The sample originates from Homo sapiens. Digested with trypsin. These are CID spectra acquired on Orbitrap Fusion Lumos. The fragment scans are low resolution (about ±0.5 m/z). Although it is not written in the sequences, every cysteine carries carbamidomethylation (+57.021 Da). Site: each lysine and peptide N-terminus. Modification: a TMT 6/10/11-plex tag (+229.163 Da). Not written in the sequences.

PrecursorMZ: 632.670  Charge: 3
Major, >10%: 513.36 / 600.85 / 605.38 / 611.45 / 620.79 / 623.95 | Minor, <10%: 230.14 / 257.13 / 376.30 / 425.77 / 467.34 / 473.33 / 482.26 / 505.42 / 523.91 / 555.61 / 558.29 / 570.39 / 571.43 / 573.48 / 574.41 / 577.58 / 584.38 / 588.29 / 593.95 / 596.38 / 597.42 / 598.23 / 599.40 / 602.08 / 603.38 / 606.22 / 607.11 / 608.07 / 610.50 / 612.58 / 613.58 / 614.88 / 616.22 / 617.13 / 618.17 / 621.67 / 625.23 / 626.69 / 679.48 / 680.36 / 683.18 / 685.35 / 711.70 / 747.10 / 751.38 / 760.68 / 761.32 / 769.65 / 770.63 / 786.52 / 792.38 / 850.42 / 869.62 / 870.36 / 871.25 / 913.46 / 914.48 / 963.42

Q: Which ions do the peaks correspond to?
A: y1 at 376.30, y2 at 513.36, y3 at 584.38, y4 at 685.35, y5 at 786.52, y8++ at 573.48, b4 at 751.38, b5 at 850.42, b6 at 963.42, b6++ at 482.26

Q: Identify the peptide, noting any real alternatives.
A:
* EDNYVIM[Oxidation]TTAHK (confident)

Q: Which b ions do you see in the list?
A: b4, b5 and b6.

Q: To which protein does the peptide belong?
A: Endoplasmic reticulum lectin 1 (ERLEC1, Q96DZ1), residues 63 to 74.

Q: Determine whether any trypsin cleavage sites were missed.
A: None were missed.